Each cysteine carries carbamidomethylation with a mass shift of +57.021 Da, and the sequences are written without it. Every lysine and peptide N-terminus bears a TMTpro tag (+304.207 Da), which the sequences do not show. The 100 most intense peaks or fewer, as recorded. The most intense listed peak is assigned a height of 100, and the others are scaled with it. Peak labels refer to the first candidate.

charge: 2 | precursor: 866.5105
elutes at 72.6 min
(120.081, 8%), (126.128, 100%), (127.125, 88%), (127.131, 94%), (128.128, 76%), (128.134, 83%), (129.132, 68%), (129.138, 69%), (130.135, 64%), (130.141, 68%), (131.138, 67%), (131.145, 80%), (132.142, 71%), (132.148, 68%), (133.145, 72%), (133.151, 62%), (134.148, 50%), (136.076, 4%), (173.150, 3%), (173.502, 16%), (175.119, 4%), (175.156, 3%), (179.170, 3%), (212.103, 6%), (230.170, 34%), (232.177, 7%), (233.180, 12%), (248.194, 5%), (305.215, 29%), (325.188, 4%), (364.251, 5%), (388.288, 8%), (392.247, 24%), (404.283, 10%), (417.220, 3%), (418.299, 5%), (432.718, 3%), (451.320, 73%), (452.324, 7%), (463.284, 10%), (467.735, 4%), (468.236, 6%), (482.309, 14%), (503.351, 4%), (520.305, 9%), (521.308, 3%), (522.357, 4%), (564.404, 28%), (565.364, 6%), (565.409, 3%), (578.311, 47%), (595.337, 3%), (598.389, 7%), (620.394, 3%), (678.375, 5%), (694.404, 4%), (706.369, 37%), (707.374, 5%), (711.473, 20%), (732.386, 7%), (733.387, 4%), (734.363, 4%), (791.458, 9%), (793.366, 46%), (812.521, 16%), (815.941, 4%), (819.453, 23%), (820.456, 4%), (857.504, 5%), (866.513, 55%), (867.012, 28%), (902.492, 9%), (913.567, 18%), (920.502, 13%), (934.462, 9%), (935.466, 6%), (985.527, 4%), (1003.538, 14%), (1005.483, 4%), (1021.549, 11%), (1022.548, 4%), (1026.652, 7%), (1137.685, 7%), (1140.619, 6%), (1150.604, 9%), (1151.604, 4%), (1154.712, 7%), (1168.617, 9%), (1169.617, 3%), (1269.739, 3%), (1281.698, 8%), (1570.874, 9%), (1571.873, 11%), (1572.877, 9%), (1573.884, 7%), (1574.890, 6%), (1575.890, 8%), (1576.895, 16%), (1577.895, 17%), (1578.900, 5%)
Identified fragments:
Imm-F	120.08
reporter ion	126.13
reporter ion	127.13
reporter ion	127.13
reporter ion	128.13
reporter ion	128.13
reporter ion	129.13
reporter ion	129.14
reporter ion	130.14
reporter ion	130.14
reporter ion	131.14
reporter ion	131.15
reporter ion	132.14
reporter ion	132.15
reporter ion	133.15
reporter ion	133.15
reporter ion	134.15
intact tag	305.22
a1+	364.25
b1+	392.25
y1+	451.32
y1+ 13C	452.32
b2+	463.28
y2+	564.40
y2+ 13C	565.41
b3+	578.31
a4+	678.38
b4+	706.37
b4+ 13C	707.37
y3+	711.47
a5+	791.46
y4+	812.52
b5+	819.45
b5+ 13C	820.46
precursor-H2O++	857.50
precursor++	866.51
precursor++ 13C	867.01
b6-H2O+	902.49
y5+	913.57
b6+	920.50
b7-H2O+	1003.54
b7+	1021.55
b7+ 13C	1022.55
y6+	1026.65
y7-NH3+	1137.69
a8+	1140.62
b8-H2O+	1150.60
b8-H2O+ 13C	1151.60
y7+	1154.71
b8+	1168.62
b8+ 13C	1169.62
y8+	1269.74
b9+	1281.70
Putative peptide: SADQLTTFLK, 99%
Mods: only the fixed ones | Molecular formula: C66[13C]14H132N14[15N]4O23 | Calculated mass: 1731.0064 Da | Explained intensity: 83% | Bonds covered: 9 of 9 | Order taken from the database: none

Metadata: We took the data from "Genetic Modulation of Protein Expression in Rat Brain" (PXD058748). The sample is from Rattus norvegicus. Experimental condition: material: whole brain. Enzyme used for proteolysis: trypsin. Instrument = Orbitrap Fusion; fragmentation = HCD.